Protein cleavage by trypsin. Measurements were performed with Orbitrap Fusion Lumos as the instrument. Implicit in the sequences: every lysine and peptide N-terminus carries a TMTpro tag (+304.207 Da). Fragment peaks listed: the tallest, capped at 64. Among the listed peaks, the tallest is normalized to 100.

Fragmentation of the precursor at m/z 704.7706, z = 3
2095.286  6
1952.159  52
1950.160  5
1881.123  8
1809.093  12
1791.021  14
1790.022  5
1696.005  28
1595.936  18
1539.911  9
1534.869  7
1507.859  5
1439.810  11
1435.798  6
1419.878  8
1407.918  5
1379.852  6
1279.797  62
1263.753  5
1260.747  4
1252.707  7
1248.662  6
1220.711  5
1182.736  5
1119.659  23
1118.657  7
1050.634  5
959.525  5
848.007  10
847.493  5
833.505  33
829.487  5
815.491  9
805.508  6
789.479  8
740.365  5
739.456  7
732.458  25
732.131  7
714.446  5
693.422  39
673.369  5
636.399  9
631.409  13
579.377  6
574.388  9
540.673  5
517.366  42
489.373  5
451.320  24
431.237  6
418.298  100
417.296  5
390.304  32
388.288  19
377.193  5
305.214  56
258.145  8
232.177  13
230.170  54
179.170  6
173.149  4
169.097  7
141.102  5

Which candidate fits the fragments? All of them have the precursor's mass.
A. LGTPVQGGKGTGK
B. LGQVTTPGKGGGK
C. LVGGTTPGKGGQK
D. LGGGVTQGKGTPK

LVGGTTPGKGGQK, labeled C. The matched b and y ions number 3 for A, 3 for B, 15 for C and 5 for D.

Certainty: 99%
Assignments: 418.298: b1 | 1279.797: y7 | 305.214: whole tag | 517.366: b2 | 693.422: y4 | 833.505: b6 | 390.304: a1 | 732.458: b5 | 451.320: y1 | 1595.936: y11 | 631.409: b4 | 848.007: y12^2+ | 574.388: b3 | 815.491: b6-18 | 636.399: y3 | 1419.878: b9 | 805.508: a6 | 579.377: y2 | 489.373: a2 | 1182.736: y6 | 829.487: internal PGKGGQ | 714.446: b5-18